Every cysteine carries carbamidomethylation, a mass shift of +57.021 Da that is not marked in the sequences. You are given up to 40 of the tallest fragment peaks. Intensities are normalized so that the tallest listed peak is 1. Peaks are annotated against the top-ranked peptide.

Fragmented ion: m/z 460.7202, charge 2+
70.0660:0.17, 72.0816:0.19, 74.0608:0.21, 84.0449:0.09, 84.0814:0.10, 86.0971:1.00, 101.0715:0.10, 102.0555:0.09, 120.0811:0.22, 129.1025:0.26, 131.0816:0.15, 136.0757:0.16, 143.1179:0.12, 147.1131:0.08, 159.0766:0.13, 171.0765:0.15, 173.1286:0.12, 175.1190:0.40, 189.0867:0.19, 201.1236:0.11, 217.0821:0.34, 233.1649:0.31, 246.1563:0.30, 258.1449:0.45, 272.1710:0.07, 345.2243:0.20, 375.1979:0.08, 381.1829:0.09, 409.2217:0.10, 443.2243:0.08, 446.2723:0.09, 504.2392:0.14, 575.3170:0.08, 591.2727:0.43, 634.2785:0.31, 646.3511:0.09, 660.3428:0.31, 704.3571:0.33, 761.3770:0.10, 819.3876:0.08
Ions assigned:
ion	m/z
y1	175.1190
y2	246.1563
y3	375.1979
y4	504.2392
y5	591.2727
y6	704.3571
y7	819.3876
b2	217.0821
a1	74.0608
a2	189.0867
int(LS-CO)	173.1286
int(LS)	201.1236
immonium E-H2O	84.0449
immonium L/I	86.0971
immonium E	102.0555
Top hit: TDLSEEAR, probability 99%
Mods: none
Chemical formula: C36H61N11O17
Calculated monoisotopic mass: 919.4247 Da
Error: +1.3 ppm
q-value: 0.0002
Likely also present: ASDAESLAR, 2+, precursor 460.23. Ions: b2 159.0766, y4 446.2723, y5 575.3170, y6 646.3511, y7 761.3770

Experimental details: Experimental condition: organism: Synechococcus; treatment: cyanophage infection. enzyme=trypsin. Run on Q Exactive, fragmented with HCD.